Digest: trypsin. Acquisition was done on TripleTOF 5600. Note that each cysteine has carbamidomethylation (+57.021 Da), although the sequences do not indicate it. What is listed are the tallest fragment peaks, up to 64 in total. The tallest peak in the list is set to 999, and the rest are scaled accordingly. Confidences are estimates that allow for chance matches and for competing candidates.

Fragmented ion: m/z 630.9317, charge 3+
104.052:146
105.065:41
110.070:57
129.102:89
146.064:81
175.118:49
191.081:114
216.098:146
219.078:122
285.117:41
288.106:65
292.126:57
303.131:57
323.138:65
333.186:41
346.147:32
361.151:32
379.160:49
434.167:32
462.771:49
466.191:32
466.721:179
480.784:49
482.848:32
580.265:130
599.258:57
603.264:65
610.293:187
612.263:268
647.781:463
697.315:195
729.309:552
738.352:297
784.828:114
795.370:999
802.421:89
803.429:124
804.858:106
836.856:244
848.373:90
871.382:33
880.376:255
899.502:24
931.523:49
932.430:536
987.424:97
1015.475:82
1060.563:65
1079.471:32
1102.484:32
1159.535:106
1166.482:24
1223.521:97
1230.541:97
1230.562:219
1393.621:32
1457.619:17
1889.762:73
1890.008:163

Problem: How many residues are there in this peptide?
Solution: 19 residues long.

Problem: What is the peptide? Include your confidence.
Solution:
#1 MSSQYAGSM[+15.9949]HGGAGGYGTR, probability 0.99

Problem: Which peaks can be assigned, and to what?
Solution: 175.118 (y(1)); 333.186 (y(3)); 610.293 (y(6)); 738.352 (y(8)); 795.370 (y(9)); 932.430 (y(10)); 466.721 (y(10)²⁺); 1079.471 (y(11)); 1166.482 (y(12)); 1223.521 (y(13)); 612.263 (y(13)²⁺); 647.781 (y(14)²⁺); 1457.619 (y(15)); 729.309 (y(15)²⁺); 836.856 (y(17)²⁺); 880.376 (y(18)²⁺); 219.078 (b(2)); 434.167 (b(4)); 580.265 (y(13)-CH4SO²⁺); 603.264 (y(13)-H2O²⁺); 1230.562 (y(14)-CH4SO); 1393.621 (y(15)-CH4SO); 697.315 (y(15)-CH4SO²⁺); 784.828 (y(16)-NH3²⁺); 804.858 (y(17)-CH4SO²⁺); 848.373 (y(18)-CH4SO²⁺); 871.382 (y(18)-H2O²⁺); 288.106 (b(3)-H2O); 191.081 (a(2)); 216.098 (internal-SQ); 285.117 (internal-SSQ-H2O); 292.126 (internal-QY); 303.131 (internal-SSQ); 361.151 (internal-SQY-H2O); 379.160 (internal-SQY); 466.191 (internal-SSQY); 104.052 (Imm-M); 110.070 (Imm-H)

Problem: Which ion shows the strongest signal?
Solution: mz=795.370; ion=y(9); description=the last 9 residues (GGAGGYGTR), charge 1+

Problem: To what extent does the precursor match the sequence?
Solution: Calculation gives m/z 630.9334, hence an error of -2.8 ppm.

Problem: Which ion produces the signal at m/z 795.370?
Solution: At m/z 795.370 the ion is y(9), which denotes the last 9 residues (GGAGGYGTR), charge 1+.